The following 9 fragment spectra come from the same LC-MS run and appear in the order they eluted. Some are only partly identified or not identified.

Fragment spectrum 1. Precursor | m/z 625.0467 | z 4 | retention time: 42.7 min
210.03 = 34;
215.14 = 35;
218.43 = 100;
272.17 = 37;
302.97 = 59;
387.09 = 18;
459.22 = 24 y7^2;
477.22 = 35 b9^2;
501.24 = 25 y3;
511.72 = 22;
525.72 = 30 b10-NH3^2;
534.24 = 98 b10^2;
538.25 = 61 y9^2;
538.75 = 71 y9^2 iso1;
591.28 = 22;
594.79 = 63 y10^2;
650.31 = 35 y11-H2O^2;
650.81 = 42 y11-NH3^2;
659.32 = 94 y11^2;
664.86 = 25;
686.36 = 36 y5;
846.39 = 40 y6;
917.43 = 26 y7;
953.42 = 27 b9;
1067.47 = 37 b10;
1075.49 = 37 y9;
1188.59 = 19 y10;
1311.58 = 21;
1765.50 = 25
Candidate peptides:
1. TGVHHYSGNNIELGTAC[Carbamidomethyl]GKYYR - 90%
Chemical formula: C108H161N33O34S | Error: -1.1 ppm | Residues the ladder does not order: T1-N9, G14-T15, G18-K19, Y20-R22

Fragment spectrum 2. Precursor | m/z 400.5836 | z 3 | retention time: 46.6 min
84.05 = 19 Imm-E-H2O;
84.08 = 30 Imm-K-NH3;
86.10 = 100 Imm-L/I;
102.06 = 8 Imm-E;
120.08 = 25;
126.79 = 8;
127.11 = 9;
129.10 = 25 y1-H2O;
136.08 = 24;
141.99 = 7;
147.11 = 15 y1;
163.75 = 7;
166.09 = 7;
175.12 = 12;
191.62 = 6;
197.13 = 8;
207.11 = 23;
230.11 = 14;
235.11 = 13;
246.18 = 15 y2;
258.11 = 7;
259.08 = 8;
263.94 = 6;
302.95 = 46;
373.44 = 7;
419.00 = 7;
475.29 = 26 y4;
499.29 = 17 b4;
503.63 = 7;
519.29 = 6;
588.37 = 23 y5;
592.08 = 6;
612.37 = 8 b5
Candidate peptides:
1. KIQEILTQVK - 99%
Chemical formula: C54H98N14O16 | Error: +0.4 ppm | Residues the ladder does not order: K1-E4, T7-Q8

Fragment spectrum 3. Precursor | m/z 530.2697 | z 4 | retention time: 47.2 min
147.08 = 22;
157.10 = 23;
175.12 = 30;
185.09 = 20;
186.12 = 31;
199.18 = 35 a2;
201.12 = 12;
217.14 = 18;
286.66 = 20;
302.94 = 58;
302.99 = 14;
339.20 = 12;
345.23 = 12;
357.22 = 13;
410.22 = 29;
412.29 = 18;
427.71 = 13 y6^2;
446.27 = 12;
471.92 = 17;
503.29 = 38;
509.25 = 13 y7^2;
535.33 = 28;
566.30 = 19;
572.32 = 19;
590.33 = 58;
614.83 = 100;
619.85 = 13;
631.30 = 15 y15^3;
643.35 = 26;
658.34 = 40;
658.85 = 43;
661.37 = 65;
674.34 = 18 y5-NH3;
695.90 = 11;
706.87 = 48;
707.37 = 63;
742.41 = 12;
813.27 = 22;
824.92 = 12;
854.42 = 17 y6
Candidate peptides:
1. LLDENKSLSTYYQQC[Carbamidomethyl]KK - 60%
Likely interfering peptide: GKIIKPLQYQSTVASGTVAR [z=4] - y1 (175.12), b2 (186.12), y3 (345.23), b4 (412.29), y4 (446.27), y5 (503.29), y6 (590.33), y7 (661.37)

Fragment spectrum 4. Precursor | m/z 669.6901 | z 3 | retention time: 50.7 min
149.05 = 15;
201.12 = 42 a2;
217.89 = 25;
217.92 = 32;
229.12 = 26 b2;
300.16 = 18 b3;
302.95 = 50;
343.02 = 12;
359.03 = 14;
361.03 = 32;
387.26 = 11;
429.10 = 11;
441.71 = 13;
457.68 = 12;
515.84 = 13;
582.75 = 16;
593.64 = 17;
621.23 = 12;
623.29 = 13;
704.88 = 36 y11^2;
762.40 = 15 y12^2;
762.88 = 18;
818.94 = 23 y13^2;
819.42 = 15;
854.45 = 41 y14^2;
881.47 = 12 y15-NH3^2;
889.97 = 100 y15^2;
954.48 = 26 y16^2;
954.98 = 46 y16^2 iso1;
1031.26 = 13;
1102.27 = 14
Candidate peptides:
1. VEAALDSRKNYNWAITR - 90%
Chemical formula: C88H139N27O27 | Error: +7.5 ppm | Residues the ladder does not order: S7-R17

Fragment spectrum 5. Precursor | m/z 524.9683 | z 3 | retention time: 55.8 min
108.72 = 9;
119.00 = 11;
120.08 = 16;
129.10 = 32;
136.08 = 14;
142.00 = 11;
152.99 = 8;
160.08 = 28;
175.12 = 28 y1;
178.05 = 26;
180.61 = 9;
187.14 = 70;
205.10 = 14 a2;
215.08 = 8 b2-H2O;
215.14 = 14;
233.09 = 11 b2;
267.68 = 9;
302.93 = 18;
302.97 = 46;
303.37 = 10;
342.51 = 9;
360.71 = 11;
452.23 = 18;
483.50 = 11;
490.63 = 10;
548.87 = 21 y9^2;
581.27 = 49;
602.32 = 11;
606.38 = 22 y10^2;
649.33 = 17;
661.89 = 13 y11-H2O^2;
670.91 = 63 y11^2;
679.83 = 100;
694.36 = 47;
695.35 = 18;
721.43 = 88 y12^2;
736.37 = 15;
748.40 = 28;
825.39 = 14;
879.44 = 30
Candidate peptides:
1. MTEDALRLNLLKR - 90%
Chemical formula: C67H121N21O20S | Error: +0.8 ppm | Residues the ladder does not order: A5-K12
Likely interfering peptide: TLYRDVMLENYR [z=3] - b2 (215.14), y3 (452.23), y4 (581.27), b5 (649.33), y5 (694.36), b6 (748.40), y6 (825.39), b7 (879.44)

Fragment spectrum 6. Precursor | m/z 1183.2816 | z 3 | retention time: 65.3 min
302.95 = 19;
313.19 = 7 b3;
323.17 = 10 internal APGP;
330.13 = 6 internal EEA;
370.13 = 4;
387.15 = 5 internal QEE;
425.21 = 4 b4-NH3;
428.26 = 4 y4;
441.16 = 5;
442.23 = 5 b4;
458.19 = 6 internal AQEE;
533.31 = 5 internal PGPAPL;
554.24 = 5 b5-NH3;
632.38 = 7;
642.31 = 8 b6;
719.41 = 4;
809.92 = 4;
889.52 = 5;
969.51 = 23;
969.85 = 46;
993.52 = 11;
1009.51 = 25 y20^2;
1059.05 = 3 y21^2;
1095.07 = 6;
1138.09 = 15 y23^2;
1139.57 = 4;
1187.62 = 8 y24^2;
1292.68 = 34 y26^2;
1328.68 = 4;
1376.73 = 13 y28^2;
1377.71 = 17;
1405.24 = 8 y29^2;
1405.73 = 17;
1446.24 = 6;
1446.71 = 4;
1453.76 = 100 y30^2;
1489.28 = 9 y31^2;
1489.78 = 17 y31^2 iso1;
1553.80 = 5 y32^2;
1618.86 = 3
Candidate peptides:
1. LAQEEAPGPAPLVSAVPMATPAPAARAPAEEEVGPR - 90%
Chemical formula: C155H251N43O50S | Error: +2.5 ppm | Residues the ladder does not order: L1-Q3, P9-A10, P11-L12, S14-A15, P17-E32, V33-R36

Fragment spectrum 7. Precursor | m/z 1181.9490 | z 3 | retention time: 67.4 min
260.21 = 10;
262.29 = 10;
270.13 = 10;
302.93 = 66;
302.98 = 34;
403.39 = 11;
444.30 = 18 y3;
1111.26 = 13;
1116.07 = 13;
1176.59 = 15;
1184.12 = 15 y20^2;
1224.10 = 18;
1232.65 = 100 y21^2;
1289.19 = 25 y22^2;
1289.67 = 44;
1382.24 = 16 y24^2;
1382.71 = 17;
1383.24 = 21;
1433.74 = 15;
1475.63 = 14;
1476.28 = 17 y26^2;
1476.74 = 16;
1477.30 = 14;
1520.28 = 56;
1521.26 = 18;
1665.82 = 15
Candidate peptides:
1. TLSGFSSTSVLPHTGYIYHSDIVQSLPPDLRR - 60%

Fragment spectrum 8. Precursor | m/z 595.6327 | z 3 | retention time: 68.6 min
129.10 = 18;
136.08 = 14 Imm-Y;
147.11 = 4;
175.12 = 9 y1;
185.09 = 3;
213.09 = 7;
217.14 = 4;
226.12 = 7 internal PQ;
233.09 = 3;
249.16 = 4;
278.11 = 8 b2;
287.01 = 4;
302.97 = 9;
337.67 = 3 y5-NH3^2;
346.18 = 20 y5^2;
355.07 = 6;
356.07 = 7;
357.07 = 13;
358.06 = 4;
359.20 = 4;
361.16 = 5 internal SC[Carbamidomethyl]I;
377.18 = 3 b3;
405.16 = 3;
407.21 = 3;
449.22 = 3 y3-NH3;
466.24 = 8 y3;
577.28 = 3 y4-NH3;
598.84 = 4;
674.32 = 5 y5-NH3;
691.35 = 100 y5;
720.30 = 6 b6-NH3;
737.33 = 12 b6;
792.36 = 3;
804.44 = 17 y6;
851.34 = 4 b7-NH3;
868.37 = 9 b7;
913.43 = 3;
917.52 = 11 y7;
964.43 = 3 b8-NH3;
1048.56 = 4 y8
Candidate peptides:
1. YNVSC[Carbamidomethyl]IMILPQYQR - 99%
Chemical formula: C79H125N21O22S2 | Error: +0.7 ppm | Residues the ladder does not order: Y1-N2, S4-I6, P10-Q11, Y12-Q13

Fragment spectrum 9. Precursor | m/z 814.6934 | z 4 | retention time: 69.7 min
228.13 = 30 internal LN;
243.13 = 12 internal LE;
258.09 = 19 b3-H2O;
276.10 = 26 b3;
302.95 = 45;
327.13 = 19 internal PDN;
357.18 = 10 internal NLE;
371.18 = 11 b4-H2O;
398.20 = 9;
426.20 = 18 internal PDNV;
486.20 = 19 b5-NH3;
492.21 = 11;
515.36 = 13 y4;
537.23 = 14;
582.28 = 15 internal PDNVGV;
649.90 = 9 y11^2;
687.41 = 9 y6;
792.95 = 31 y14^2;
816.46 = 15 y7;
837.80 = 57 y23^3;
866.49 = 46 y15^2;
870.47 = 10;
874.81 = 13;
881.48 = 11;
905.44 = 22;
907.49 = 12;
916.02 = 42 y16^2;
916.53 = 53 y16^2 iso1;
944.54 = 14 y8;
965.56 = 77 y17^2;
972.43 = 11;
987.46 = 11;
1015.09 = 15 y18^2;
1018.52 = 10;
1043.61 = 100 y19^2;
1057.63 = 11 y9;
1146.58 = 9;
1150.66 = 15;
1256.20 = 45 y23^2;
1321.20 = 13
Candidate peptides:
1. GMSLNLEPDNVGVVVFGNDKLIKEGDIVKR - 90%
Chemical formula: C143H239N39O45S | Error: +3.4 ppm | Residues the ladder does not order: G1-S3, L4-E7, P8-V11, G17-D19, K20-L21, G25-D26, I27-R30

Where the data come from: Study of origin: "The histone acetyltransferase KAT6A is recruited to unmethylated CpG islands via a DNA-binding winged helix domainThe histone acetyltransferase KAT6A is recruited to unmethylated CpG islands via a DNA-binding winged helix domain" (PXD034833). The origin of the sample is Homo sapiens. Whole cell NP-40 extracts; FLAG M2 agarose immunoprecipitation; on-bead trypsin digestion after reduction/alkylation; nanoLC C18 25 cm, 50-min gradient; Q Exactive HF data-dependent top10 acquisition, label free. Sample details: strain: HEK293; material: cells; extract: FLAG immunoprecipitation. Enzyme used for proteolysis: trypsin. The fragmentation method was HCD, and the measurements were made on Q Exactive HF.